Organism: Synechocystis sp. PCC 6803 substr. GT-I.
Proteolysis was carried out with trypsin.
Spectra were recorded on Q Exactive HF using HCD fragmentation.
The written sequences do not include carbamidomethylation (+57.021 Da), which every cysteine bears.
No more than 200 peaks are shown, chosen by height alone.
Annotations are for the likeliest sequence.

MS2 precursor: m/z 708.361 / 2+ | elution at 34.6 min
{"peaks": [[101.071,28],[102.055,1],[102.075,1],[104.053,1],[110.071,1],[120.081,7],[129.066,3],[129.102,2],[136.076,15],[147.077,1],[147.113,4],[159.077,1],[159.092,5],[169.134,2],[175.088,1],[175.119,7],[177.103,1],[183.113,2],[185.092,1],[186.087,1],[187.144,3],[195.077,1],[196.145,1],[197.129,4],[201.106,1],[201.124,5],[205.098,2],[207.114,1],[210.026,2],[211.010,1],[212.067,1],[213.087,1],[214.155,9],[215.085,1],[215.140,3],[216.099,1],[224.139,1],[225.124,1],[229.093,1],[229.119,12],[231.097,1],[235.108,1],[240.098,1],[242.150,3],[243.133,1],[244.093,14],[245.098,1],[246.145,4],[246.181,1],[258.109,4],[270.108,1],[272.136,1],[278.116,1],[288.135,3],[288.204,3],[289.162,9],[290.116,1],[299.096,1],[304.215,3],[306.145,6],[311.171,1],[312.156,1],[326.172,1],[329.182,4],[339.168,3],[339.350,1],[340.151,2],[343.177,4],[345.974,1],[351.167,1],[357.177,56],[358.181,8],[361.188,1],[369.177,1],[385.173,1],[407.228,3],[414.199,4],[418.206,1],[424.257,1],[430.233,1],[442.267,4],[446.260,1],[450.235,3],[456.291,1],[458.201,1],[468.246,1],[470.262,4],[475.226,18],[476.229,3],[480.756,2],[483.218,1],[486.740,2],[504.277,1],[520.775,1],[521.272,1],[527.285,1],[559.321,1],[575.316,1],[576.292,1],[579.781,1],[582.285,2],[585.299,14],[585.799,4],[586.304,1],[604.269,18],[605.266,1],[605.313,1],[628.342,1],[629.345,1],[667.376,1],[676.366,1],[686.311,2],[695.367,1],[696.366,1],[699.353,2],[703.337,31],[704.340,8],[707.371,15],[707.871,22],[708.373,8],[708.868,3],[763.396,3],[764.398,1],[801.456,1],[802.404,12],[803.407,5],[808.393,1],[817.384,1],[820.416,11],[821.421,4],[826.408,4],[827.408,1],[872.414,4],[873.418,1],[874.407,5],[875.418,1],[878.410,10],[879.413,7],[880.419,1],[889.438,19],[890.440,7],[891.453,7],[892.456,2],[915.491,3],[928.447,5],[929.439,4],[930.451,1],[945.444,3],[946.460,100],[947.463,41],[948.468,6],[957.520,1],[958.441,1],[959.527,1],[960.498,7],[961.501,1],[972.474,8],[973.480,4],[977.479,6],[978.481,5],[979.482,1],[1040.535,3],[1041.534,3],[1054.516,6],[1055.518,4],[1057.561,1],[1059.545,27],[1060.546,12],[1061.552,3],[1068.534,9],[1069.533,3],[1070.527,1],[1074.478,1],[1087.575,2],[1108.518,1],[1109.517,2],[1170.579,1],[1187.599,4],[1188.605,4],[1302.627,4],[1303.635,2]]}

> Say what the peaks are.
175.119 [y1] | 289.162 [y2] | 418.206 [y3] | 475.226 [y4] | 604.269 [y5] | 703.337 [y6] | 802.404 [y7] | 889.438 [y8] | 946.460 [y9] | 1059.545 [y10] | 1187.599 [y11] | 1302.627 [y12] | 229.119 [b2] | 357.177 [b3] | 470.262 [b4] | 527.285 [b5] | 272.136 [y2-NH3] | 458.201 [y4-NH3] | 686.311 [y6-NH3] | 872.414 [y8-NH3] | 928.447 [y9-H2O] | 929.439 [y9-NH3] | 521.272 [y10-H2O++] | 1170.579 [y11-NH3] | 585.299 [y11-H2O++] | 339.168 [b3-H2O] | 340.151 [b3-NH3] | 695.367 [b7-H2O] | 201.124 [a2] | 329.182 [a3] | 442.267 [a4] | 699.353 [precursor-H2O++] | 214.155 [internal QI-CO] | 216.099 [internal N(deam)Q-CO] | 242.150 [internal QI] | 244.093 [internal N(deam)Q] | 414.199 [internal N(deam)QIG] | 101.071 [Q immonium] | 102.055 [E immonium] | 102.075 [Q immonium 13C] | 245.098 [internal N(deam)Q 13C] | 358.181 [b3 13C] | 476.229 [y4 13C] | 585.799 [y11-H2O++ 13C] | 586.304 [y11-H2O++ 13C2] | 704.340 [y6 13C] | 803.407 [y7 13C] | 873.418 [y8-NH3 13C] | 890.440 [y8 13C] | 947.463 [y9 13C] | 948.468 [y9 13C2] | 1060.546 [y10 13C] | 1061.552 [y10 13C2] | 1188.605 [y11 13C] | 1303.635 [y12 13C]

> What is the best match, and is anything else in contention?
1. IN(deam)QIGSVVEGENR [99%]

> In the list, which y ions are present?
y1, y2, y3, y4, y5, y6, y7, y8, y9, y10, y11 and y12.

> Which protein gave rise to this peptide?
Slr6042 protein (slr6042, Q6YRW2), residues 344 to 356.

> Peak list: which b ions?
b2, b3, b4 and b5.

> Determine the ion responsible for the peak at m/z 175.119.
m/z: 175.119 | Ion: y1 | Description: the last residue (R), charge 1+